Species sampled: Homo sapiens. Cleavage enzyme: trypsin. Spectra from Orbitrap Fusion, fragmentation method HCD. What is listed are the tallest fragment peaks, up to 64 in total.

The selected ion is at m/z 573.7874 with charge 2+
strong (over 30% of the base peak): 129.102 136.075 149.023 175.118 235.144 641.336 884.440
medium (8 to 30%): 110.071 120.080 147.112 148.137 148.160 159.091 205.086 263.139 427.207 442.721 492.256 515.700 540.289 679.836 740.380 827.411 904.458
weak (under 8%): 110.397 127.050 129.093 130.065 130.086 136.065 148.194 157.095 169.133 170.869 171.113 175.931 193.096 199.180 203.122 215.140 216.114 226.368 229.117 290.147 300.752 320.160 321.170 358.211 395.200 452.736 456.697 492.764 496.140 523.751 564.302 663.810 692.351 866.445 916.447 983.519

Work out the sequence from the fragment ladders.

Precursor: m/z 573.7874; charge: 2+; neutral mass: 1145.560 Da.

In the y series, reading runs from the C-terminus and begins at water plus a proton (19.018):
y1 175.118: +156.100 = R
y2 290.147: +115.029 = D
y3 427.207: +137.060 = H
y4 540.289: +113.082 = L/I
y5 641.336: +101.047 = T
y6 827.411: +186.075 = W
y7 884.440: +57.029 = G
From the last y ion up to MH+: 262.13 = a gap that fits V + Y (order open)

b series, N-terminal residue first, counted from a proton (1.007):
b2 263.139: +262.132 = a gap that fits V + Y (order open)
b3 320.160: +57.021 = G

Result: {262.132}GWTLHDR, incomplete where a mass is shown. Leu and Ile weigh the same, so both are written L.

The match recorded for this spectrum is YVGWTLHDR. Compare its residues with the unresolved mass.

YV accounts for the 262.132 gap (calc. 262.132).
Its calculated mass is 1145.562 Da, and the precursor gives 1145.560.

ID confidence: 99%
Peaks accounted for:
110.07 → imm H
129.10 → int(VG-CO)
136.08 → imm Y
157.10 → int(VG)
159.09 → imm W
175.12 → y1
215.14 → int(TL)
235.14 → a2
263.14 → b2
290.15 → y2
320.16 → b3
321.17 → y5²⁺
427.21 → y3
442.72 → y7²⁺
492.26 → y8²⁺
540.29 → y4
641.34 → y5
827.41 → y6
884.44 → y7